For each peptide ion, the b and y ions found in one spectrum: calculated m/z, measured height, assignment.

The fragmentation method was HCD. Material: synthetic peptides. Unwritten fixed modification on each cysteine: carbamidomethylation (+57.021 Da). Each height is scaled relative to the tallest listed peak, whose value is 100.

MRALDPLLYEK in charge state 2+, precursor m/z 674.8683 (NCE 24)
147.11 18 y1
276.16 17 y2
399.22 6 b7 2+
439.22 25 y3
455.76 6 b8 2+
537.29 5 b9 2+
552.30 9 y4
587.30 100 b5
601.82 4 b10 2+
762.44 74 y6
797.43 17 b7
910.52 27 b8
1061.59 6 y9
1073.58 15 b9
1202.62 16 b10

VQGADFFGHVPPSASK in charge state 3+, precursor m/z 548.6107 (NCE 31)
147.11 7 y1
228.13 20 b2
234.14 10 y2
285.16 2 b3
293.66 3 y6 2+
305.18 4 y3
343.20 1 y7 2+
356.19 1 b4
392.21 3 y4
411.73 4 y8 2+
440.24 7 y9 2+
480.22 2 b9 2+
489.27 10 y5
513.77 8 y10 2+
586.32 100 y6
587.31 29 y11 2+
644.82 9 y12 2+
680.34 4 y13 2+
685.39 14 y7
708.85 53 y14 2+
772.88 5 y15 2+
822.45 4 y8
879.47 13 y9
959.44 3 b9
1026.54 6 y10
1173.61 1 y11
1288.63 1 y12

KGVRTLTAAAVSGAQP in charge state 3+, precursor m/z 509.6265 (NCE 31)
116.07 100 y1
244.13 6 y2
285.19 1 b3
315.17 5 y3
378.74 1 b7 2+
414.26 3 b8 2+
449.78 22 b9 2+
485.30 89 b10 2+
534.83 38 b11 2+
542.34 1 b5
578.35 12 b12 2+
606.86 32 b13 2+
621.84 1 y13 2+
642.38 16 b14 2+
655.42 2 b6
706.40 4 b15 2+
756.47 1 b7
827.51 3 b8
898.55 7 b9
969.58 20 b10
1068.65 7 b11
1155.68 2 b12
1212.71 2 b13
1283.74 5 b14

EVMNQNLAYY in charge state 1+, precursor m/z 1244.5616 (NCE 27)
229.12 16 b2
345.14 11 y2
360.16 13 b3
416.18 4 y3
474.20 26 b4
602.26 54 b5
643.31 4 y5
716.30 51 b6
771.37 13 y6
829.39 100 b7
900.42 61 b8
1063.49 28 b9

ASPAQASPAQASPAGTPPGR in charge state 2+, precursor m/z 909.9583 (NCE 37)
175.12 8 y1
256.13 9 b3
426.25 54 y4
455.22 8 b5
752.40 26 y8
839.44 13 y9
909.44 38 b10
910.47 12 y10
1206.62 100 y13
1293.65 42 y14
1364.69 32 y15

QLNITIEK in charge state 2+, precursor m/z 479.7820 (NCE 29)
147.11 43 y1
242.15 11 b2
276.16 39 y2
356.19 4 b3
359.21 3 y6 2+
389.24 29 y3
490.29 100 y4
603.37 28 y5
717.41 70 y6
812.45 2 b7
830.50 12 y7

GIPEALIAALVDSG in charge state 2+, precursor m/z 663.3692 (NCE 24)
163.07 69 y2
171.11 23 b2
278.10 65 y3
377.17 52 y4
468.25 43 b5
490.25 57 y5
561.29 27 y6
581.33 100 b6
632.33 78 y7
694.41 77 b7
745.41 44 y8
765.45 34 b8
836.49 55 b9
949.57 40 b10
1048.64 24 b11
1155.63 10 y12

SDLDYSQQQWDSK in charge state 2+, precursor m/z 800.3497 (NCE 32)
147.11 12 y1
203.07 60 b2
234.14 62 y2
316.15 27 b3
349.17 42 y3
431.18 53 b4
535.25 55 y4
585.26 2 y9 2+
594.24 15 b5
663.31 29 y5
681.27 5 b6
791.37 29 y6
809.33 2 b7
919.43 22 y7
937.39 4 b8
1006.46 100 y8
1065.45 1 b9
1169.52 52 y9
1284.55 50 y10
1397.63 5 y11

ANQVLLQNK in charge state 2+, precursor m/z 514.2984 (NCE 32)
147.11 5 y1
186.09 32 b2
261.16 34 y2
308.19 3 y5 2+
314.15 43 b3
389.21 26 y3
413.21 9 b4
421.76 1 y7 2+
478.78 1 y8 2+
502.30 55 y4
526.30 4 b5
615.38 100 y5
639.38 1 b6
714.45 54 y6
767.44 1 b7
842.51 20 y7
956.55 1 y8

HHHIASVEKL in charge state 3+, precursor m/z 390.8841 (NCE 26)
132.10 18 y1
138.07 1 b2 2+
206.60 20 b3 2+
244.66 1 y4 2+
260.20 28 y2
263.14 39 b4 2+
275.13 48 b2
288.17 1 y5 2+
298.66 32 b5 2+
323.69 1 y6 2+
342.17 24 b6 2+
380.23 1 y7 2+
389.24 16 y3
391.71 9 b7 2+
412.18 100 b3
448.76 4 y8 2+
456.23 14 b8 2+
488.31 6 y4
517.29 8 y9 2+
520.28 5 b9 2+
525.27 9 b4
575.34 34 y5
596.31 7 b5
646.38 39 y6
683.34 7 b6
759.46 3 y7
782.41 6 b7
911.45 7 b8

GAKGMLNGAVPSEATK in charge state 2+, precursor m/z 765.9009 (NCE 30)
147.11 25 y1
248.16 24 y2
319.20 8 y3
430.23 11 y9 2+
445.22 13 b5
558.31 9 b6
632.33 100 y6
701.87 32 y14 2+
737.39 13 y15 2+
859.45 25 y9
899.48 32 b10
973.49 41 y10
1086.58 24 y11
1274.64 34 y13